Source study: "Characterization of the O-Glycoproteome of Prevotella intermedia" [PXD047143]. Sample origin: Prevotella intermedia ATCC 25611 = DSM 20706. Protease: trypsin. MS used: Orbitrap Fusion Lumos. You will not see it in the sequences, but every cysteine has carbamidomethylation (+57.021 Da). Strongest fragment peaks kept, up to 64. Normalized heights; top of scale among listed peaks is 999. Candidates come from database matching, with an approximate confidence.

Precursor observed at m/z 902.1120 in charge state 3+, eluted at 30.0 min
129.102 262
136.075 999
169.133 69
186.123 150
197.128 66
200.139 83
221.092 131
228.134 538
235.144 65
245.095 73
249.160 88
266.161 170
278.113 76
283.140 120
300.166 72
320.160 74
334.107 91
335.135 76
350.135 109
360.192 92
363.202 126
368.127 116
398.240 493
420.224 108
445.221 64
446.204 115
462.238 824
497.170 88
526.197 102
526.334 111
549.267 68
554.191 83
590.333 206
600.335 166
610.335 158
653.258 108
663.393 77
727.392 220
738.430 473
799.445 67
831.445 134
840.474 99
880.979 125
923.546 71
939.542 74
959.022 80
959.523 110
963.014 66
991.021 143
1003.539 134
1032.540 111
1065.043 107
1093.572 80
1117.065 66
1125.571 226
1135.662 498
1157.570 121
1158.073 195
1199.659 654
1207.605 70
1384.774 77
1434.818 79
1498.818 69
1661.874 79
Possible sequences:
1. GGIYGEM[Oxidation]GYVYNGKPVYLHKPM[Oxidation]AK	low, 50%
2. GGLYGEM[Oxidation]GYVYNGKPVYLHKPM[Oxidation]AK	low, 50%
The I/L forms fit the peaks equally well.
Fragment assignments, assuming the first: 129.102 (y1-H2O), 136.075 (immonium Y), 169.133 (int. PV-CO), 186.123 (int. GK), 197.128 (int. PV), 200.139 (a3), 221.092 (int. YG), 228.134 (b3), 245.095 (int. PM[Oxidation]), 266.161 (int. HK), 278.113 (int. YN), 300.166 (int. NGK), 320.160 (int. GYV), 334.107 (int. GEM[Oxidation]), 335.135 (int. YNG), 350.135 (int. YGE), 360.192 (int. PVY), 368.127 (int. M[Oxidation]GY), 398.240 (y4-CH4SO), 462.238 (y4), 497.170 (int. YGEM[Oxidation]), 526.334 (y5-CH4SO), 590.333 (y5), 600.335 (y10++), 610.335 (int. PVYLH), 663.393 (y6-CH4SO), 727.392 (y6), 738.430 (int. PVYLHK), 799.445 (y14-CH4SO++), 831.445 (y14++), 840.474 (y7), 880.979 (y15++), 939.542 (y8-CH4SO), 959.022 (y17-CH4SO++), 959.523 (y17-CH4SO++ 13C), 991.021 (y17++), 1003.539 (y8), 1125.571 (y20-CH4SO++), 1135.662 (y10-CH4SO), 1157.570 (y20++), 1158.073 (y20++ 13C), 1199.659 (y10), 1384.774 (y12), 1434.818 (y13-CH4SO), 1498.818 (y13), 1661.874 (y14)